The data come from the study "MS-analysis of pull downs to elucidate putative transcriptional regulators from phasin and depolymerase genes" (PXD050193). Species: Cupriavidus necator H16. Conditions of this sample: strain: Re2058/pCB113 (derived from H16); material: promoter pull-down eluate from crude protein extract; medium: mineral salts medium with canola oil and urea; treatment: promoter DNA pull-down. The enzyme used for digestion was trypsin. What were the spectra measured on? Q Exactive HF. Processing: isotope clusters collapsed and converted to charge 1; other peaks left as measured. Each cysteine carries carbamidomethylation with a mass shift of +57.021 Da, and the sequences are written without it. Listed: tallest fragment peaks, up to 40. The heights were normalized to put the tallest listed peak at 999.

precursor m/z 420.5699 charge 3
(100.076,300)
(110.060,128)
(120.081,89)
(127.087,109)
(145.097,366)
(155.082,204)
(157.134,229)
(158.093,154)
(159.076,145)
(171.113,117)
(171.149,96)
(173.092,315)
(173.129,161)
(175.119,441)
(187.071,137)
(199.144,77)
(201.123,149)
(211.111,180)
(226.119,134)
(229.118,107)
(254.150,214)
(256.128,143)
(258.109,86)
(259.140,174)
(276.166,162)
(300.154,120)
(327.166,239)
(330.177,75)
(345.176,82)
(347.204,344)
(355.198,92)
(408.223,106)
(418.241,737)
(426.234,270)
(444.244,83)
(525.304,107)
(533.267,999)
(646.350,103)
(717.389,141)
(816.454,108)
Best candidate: ATATVVAIDAATR
Assignment confidence: firm, 99%
Modified residues: none
Elemental formula: C53H94N16O19
Calculated mass: 1258.6881 Da
Precursor error: -0.2 ppm
Matched intensity: 80%
Backbone bonds with an ion: 10 of 12
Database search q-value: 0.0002
Protein's organism: Cupriavidus necator
Measured neutral mass: 1258.688 Da
Residues whose order the peaks leave open: A1-T2, A3-T4
Peaks accounted for:
(100.076,300) ?
(110.060,128) ?
(120.081,89) ?
(127.087,109) ?
(145.097,366) a2
(155.082,204) b2-H2O
(157.134,229) ?
(158.093,154) y1-NH3
(159.076,145) DA-CO internal
(171.113,117) VA internal
(171.149,96) VV-CO internal
(173.092,315) b2
(173.129,161) TV-CO internal
(175.119,441) y1
(187.071,137) DA internal
(199.144,77) VV internal
(201.123,149) TV internal
(211.111,180) ?
(226.119,134) b3-H2O
(229.118,107) ID internal
(254.150,214) ?
(256.128,143) ?
(258.109,86) DAA internal
(259.140,174) y2-NH3
(276.166,162) y2
(300.154,120) AID internal
(327.166,239) b4-H2O
(330.177,75) y3-NH3
(345.176,82) b4
(347.204,344) y3
(355.198,92) ?
(408.223,106) ?
(418.241,737) y4
(426.234,270) b5-H2O
(444.244,83) b5
(525.304,107) b6-H2O
(533.267,999) y5
(646.350,103) y6
(717.389,141) y7
(816.454,108) y8